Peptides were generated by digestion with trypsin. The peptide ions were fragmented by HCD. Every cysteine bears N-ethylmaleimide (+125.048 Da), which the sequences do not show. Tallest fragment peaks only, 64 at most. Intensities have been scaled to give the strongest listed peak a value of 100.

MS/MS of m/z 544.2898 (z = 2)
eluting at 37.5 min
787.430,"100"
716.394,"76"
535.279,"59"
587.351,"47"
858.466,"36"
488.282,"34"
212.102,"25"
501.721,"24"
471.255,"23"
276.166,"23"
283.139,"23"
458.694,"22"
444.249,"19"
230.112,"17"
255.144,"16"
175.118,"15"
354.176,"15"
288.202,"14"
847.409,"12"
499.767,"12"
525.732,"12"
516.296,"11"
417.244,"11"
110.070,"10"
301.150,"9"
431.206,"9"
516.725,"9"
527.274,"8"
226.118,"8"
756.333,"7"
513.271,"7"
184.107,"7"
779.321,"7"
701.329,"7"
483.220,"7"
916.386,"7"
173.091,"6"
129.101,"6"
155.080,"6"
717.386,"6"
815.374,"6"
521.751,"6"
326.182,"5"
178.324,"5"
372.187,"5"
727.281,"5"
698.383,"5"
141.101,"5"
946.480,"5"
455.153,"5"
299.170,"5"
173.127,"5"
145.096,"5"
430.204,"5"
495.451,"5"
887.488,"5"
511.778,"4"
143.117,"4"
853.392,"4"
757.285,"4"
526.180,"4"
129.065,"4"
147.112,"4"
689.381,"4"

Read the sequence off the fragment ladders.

From precursor m/z 544.2898 and charge 2+, the neutral mass comes to 1086.565 Da.

The y series goes from the C-terminus, and its starting value is water plus a proton (19.018):
y1 175.118: +156.100 = R
y2 288.202: +113.084 = L/I
y3 417.244: +129.042 = E
y4 488.282: +71.038 = A
y5 587.351: +99.069 = V
y6 716.394: +129.043 = E
y7 787.430: +71.036 = A
y8 858.466: +71.036 = A
Last y ion to MH+: 229.11 = a gap that fits Q + T (order open)

b series, read from the N-terminus, starting from a proton (1.007):
b 129.065: +128.058 = a gap that fits Q, or A + G (order open)
b 230.112: +101.047 = T
b 301.150: +71.038 = A
b 372.187: +71.037 = A

What the steps support is [128.058]TAAEVAELR; they leave the rest open. Any L could be I.

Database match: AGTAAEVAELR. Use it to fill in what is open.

128.058: AG, 128.059 by calculation
Total: 1086.567 Da calculated, 1086.565 Da from the precursor.

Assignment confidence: 0.99
Labelled peaks: y1 = 175.118, y2 = 288.202, y3 = 417.244, y4 = 488.282, y5 = 587.351, y6 = 716.394, y7 = 787.430, y8 = 858.466, b2 = 129.065, b3 = 230.112, b4 = 301.150, b5 = 372.187, y4-NH3 = 471.255, y6-H2O = 698.383, y10-H2O^2 = 499.767, b3-H2O = 212.102, b4-H2O = 283.139, b5-H2O = 354.176, b6-H2O = 483.220, p-H2O^2 = 535.279, int TA-CO = 145.096, int TA-H2O = 155.080, int TA = 173.091